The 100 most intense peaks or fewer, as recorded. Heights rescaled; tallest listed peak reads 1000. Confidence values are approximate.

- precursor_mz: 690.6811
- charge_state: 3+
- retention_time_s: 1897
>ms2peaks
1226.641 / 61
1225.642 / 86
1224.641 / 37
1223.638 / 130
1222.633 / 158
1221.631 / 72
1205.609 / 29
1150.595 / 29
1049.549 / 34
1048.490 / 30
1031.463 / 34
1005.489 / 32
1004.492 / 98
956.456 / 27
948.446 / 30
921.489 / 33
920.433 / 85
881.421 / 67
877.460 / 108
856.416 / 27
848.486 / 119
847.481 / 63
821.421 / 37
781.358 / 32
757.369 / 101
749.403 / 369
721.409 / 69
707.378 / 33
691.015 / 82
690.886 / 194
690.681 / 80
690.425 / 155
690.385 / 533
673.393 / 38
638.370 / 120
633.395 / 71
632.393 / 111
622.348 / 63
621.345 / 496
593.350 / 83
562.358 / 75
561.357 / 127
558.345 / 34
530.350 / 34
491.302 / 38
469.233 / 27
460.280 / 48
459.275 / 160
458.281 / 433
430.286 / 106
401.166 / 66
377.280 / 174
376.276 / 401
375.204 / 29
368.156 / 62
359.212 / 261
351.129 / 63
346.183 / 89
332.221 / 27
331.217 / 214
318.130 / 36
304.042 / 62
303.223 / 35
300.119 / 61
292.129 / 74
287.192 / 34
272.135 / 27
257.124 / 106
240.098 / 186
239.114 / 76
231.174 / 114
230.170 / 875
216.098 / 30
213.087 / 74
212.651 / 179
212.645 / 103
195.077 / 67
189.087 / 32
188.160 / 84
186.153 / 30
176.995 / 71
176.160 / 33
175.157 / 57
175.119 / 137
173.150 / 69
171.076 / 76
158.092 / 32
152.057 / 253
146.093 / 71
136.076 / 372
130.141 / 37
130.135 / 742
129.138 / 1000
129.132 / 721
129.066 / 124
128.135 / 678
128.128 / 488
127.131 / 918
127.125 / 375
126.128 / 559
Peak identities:
reporter ion: 126.128
reporter ion: 127.125
reporter ion: 127.131
reporter ion: 128.128
reporter ion: 128.135
reporter ion: 129.132
reporter ion: 129.138
reporter ion: 130.135
reporter ion: 130.141
immonium Y: 136.076
y1-17: 158.092
y1: 175.119
intact tag: 230.170
intact tag+i: 231.174
y2-17: 272.135
a1: 331.217
a1+i: 332.221
y3: 346.183
b1: 359.212
a2: 430.286
b2: 458.281
y9^2: 469.233
a3: 593.350
b3: 621.345
b3+i: 622.348
p^3: 690.681
p^3+i: 691.015
a4: 721.409
b4: 749.403
y8-17: 757.369
y15^2: 856.416
b5: 877.460
y9-17: 920.433
y10-17: 1048.490
Best match: [TMT6plex]-EVYQQQQYGSGGR[Methyl]GNR (prob. 0.85)
Chemical formula: C84[13C]4H137N28[15N]O29 | Calculated mass: 2069.0242 Da | Explained intensity: 63% | Organism: Mus musculus | Observed mass: 2069.021 Da

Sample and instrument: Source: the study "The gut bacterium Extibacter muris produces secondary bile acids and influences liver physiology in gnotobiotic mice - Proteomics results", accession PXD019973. The biological material was derived from Mus musculus. Experimental condition: material: liver. Peptides were produced with trypsin as the protease. The measurements were made on Q Exactive HF.